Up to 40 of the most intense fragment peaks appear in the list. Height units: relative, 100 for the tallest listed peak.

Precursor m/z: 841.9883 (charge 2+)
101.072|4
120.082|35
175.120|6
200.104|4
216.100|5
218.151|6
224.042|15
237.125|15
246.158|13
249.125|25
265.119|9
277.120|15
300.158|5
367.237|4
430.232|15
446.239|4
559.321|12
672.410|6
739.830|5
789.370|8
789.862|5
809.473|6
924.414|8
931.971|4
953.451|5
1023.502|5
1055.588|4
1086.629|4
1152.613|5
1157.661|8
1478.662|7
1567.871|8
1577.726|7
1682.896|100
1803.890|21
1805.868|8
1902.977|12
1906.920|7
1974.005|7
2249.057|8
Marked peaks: 218.151 = y2, 1086.629 = y11, 1157.661 = y12, 300.158 = b3
Proposed sequence: ELGILAGVTTNPSLVAK (60%); alternatively anything else (40%)
Precursor neutral mass: 1681.962 Da

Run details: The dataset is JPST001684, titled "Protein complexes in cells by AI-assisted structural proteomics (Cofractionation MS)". This one is from Bacillus subtilis subsp. subtilis str. 168. Recorded for this sample: strain: 168. The protease here was trypsin. Which instrument? Q Exactive.